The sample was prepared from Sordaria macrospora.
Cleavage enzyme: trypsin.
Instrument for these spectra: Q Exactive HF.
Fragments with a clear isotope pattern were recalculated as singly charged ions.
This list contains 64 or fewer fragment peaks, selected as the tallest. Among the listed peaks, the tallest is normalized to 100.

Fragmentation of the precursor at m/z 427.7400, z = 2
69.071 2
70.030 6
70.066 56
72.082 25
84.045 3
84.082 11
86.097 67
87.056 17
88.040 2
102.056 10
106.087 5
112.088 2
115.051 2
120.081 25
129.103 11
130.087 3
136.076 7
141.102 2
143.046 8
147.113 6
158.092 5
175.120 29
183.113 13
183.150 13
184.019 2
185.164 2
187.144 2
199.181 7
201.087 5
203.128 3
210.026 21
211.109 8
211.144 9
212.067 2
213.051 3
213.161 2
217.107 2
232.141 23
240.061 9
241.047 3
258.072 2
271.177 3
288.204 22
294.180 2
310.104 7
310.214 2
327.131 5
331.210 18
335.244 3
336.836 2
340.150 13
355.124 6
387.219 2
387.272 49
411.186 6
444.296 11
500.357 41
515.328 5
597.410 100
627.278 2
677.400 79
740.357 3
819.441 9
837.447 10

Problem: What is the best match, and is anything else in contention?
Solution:
1. (-17.03)-QVEALVGR: almost certain

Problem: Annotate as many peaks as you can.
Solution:
175.12: y1 +R
232.14: y2 +G
331.21: y3 +V
444.30: y4 +L
515.33: y5 +A
211.11: b2 +(-17.03)-QV
340.15: b3 +E
411.19: b4 +A
158.09: y1-NH3
84.05: a1
183.11: a2
72.08: imm. V
86.10: imm. L/I
102.06: imm. E
112.09: imm. R-NH3